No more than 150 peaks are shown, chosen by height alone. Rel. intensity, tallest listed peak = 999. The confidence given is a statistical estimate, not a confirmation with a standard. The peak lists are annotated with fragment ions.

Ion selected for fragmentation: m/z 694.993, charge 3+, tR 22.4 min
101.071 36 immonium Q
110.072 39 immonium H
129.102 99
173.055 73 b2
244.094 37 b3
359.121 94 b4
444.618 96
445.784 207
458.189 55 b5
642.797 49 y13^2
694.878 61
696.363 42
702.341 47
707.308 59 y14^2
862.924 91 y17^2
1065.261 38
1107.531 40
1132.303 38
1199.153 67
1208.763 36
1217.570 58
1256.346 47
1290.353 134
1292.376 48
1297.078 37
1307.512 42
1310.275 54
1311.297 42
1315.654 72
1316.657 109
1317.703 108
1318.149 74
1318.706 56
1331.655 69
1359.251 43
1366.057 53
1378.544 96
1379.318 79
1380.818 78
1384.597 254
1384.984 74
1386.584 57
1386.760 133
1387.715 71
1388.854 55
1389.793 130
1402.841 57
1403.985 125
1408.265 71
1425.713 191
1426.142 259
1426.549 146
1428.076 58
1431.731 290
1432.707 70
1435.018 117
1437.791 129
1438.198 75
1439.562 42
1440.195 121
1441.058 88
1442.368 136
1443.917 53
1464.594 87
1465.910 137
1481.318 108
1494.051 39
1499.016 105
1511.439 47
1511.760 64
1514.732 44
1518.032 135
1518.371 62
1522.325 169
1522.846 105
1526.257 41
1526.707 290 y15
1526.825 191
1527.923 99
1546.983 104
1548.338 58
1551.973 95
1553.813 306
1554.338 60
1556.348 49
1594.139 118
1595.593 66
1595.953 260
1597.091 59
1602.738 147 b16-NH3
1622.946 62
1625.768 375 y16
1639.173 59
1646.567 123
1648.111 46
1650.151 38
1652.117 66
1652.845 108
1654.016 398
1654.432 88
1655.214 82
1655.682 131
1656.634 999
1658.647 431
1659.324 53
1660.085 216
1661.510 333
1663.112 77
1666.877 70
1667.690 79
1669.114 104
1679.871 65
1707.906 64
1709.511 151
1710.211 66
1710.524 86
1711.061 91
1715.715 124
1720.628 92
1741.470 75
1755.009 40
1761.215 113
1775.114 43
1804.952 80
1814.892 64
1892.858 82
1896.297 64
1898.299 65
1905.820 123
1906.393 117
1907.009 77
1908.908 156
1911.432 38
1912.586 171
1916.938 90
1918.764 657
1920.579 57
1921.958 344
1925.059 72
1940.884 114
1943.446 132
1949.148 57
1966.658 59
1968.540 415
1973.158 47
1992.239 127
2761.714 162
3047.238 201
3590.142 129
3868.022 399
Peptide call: GDADVVIEARSGPQAH(+15.99)EGAGM
Estimated confidence: 0.35
Next best: GDADVVIEARSGPQAHEGAGM(+15.99) 0.20; GDADVVIEARSGP(+15.99)QAHEGAGM 0.05
Too few site-determining ions to place the modification firmly.
Measured neutral mass: 2081.957 Da

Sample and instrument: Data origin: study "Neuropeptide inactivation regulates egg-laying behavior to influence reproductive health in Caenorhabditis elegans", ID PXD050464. The sample material stems from Caenorhabditis elegans. Recorded for this sample: material: whole worms (adult hermaphrodites); time: day 2 adult; extract: acidified methanol, hexane delipidated, size-exclusion >700 Da, C18 desalted (endogenous peptides). Take into account that no protease digestion was applied to these peptides. The mass spectrometer was Q Exactive.